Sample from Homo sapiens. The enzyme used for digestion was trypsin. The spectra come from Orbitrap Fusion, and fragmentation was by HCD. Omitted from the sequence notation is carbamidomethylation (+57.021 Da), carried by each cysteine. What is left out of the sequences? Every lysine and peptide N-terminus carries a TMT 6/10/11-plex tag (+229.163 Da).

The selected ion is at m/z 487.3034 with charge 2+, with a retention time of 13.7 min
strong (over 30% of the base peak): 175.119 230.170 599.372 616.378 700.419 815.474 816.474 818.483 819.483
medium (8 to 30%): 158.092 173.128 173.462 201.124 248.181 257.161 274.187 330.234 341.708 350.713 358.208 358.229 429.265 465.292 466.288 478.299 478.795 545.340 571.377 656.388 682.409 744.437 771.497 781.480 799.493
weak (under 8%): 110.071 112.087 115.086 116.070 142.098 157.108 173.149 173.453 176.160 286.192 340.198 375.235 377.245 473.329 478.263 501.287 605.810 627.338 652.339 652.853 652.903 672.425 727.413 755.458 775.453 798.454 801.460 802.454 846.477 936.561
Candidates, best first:
- QAGITVR (confidence 95%)
Molecular formula: C39[13C]4H77N12[15N]O12
Share of listed intensity explained: 52%
Bond coverage: 5 of 6
Observed mass: 972.592 Da
Interpreted peaks:
m/z 112.087: imm. R-NH3
m/z 157.108: y1-H2O
m/z 158.092: y1-NH3
m/z 173.128: int TV-CO
m/z 175.119: y1
m/z 201.124: int TV
m/z 230.170: tag ion
m/z 257.161: y2-NH3
m/z 274.187: y2
m/z 330.234: a1
m/z 358.208: y3-NH3
m/z 358.229: b1
m/z 375.235: y3
m/z 429.265: b2
m/z 478.299: parent-H2O++
m/z 478.795: parent-NH3++
m/z 545.340: y5
m/z 571.377: a4
m/z 599.372: b4
m/z 616.378: y6
m/z 672.425: a5
m/z 682.409: b5-H2O
m/z 700.419: b5
m/z 771.497: a6
m/z 781.480: b6-H2O
m/z 799.493: b6